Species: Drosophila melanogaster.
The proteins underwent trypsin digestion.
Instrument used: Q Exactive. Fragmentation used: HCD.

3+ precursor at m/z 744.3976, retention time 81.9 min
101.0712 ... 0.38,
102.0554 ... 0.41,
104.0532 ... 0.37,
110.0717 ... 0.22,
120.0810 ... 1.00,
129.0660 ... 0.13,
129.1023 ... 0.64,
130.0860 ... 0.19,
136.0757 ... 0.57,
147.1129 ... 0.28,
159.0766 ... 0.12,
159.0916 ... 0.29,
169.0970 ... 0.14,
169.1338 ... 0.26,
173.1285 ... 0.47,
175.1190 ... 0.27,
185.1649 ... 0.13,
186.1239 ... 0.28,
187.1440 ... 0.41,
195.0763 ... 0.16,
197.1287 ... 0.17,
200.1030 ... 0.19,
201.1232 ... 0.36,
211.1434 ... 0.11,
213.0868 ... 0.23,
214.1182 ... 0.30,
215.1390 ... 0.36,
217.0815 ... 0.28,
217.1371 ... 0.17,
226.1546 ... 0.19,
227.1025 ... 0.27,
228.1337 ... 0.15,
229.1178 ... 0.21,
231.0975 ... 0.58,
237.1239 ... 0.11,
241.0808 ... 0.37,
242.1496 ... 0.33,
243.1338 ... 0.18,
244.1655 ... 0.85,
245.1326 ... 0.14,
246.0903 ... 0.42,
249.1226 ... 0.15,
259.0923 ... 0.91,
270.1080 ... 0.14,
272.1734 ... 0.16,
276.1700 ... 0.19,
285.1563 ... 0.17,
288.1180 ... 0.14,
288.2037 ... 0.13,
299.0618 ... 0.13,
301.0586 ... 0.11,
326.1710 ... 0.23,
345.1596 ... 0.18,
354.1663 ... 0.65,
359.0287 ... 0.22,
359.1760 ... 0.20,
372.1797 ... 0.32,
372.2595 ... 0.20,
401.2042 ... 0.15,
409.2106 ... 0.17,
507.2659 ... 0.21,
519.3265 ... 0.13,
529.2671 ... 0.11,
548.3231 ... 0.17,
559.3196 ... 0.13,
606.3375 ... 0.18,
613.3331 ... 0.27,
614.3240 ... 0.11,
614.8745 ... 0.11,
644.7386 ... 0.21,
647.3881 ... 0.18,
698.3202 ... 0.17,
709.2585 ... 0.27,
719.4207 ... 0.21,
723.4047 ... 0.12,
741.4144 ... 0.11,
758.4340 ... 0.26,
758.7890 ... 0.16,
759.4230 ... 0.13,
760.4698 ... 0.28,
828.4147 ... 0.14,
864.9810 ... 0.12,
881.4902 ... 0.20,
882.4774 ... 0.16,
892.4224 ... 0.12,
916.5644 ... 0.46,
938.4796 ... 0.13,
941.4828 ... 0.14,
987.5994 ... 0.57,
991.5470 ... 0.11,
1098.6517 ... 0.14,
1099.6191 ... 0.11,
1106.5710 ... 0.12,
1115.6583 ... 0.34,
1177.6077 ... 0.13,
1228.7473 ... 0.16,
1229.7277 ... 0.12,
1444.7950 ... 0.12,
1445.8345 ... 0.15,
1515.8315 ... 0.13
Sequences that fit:
1. EELMNVASELQAGVLQFKPK (firm)
Molecular formula: C99H163N25O31S
Calculated mass: 2230.1668 Da
Error: +1.9 ppm
Backbone bonds with an ion: 15 of 19
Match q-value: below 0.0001
Stretches of unproven order: N5-V6, S8-E9, G13-V14
What each peak is: imm. F 120.0810, b2 259.0923, y2 244.1655, b3-H2O 354.1663, y1-H2O 129.1023, a2 231.0975, y9 987.5994, y8 916.5644, a1 102.0554, imm. Q 101.0712, b2-H2O 241.0808, imm. M 104.0532, y10 1115.6583, b3 372.1797, y6 760.4698, y1 147.1129, y14++ 758.4340, y3 372.2595, internal-LMN 359.1760, y2-H2O 226.1546, y1-NH3 130.0860, y5 647.3881, internal-MNV 345.1596, b6-H2O 698.3202, internal-NVA 285.1563, y11 1228.7473, internal-ASEL 401.2042, internal-AGV 228.1337, internal-ASE-H2O 270.1080, internal-ASE 288.1180, y4 519.3265, y14 1515.8315, y13 1444.7950, y16++ 864.9810, y11++ 614.8745